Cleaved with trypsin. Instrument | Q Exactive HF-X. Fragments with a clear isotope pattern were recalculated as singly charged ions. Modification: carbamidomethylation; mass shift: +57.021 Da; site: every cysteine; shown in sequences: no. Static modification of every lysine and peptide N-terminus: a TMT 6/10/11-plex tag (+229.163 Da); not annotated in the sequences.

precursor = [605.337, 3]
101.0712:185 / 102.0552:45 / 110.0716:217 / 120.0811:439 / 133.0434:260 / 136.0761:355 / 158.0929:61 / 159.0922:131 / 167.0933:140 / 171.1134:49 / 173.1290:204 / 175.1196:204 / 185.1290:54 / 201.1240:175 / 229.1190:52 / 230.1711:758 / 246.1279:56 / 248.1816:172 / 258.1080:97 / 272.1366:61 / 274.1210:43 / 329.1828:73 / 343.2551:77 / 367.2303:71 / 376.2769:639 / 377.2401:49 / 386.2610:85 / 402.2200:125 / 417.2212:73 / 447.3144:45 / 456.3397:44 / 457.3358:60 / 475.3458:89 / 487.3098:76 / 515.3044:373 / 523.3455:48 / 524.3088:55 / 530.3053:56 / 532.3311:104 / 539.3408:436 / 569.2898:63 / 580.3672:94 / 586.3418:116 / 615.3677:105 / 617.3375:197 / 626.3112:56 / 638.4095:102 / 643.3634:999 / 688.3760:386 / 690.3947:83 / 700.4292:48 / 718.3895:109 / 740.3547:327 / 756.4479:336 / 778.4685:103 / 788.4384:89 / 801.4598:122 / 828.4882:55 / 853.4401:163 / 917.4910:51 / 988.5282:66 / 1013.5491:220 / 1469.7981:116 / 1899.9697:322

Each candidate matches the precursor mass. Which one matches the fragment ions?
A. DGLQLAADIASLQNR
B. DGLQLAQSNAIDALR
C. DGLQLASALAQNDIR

(A)
b and y ion matches: 11 for A, 6 for B and 6 for C.

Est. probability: 99%
Peaks accounted for:
mz,ion
101.0712,imm. Q
158.0929,y1-NH3
175.1196,y1
230.1711,cleaved tag
258.1080,internal AAD
272.1366,y2-NH3
329.1828,internal SLQ
402.2200,b2
417.2212,y3
487.3098,a3
515.3044,b3
530.3053,y4
615.3677,a4
617.3375,y5
643.3634,b4
688.3760,y6
756.4479,b5
801.4598,y7
1013.5491,b8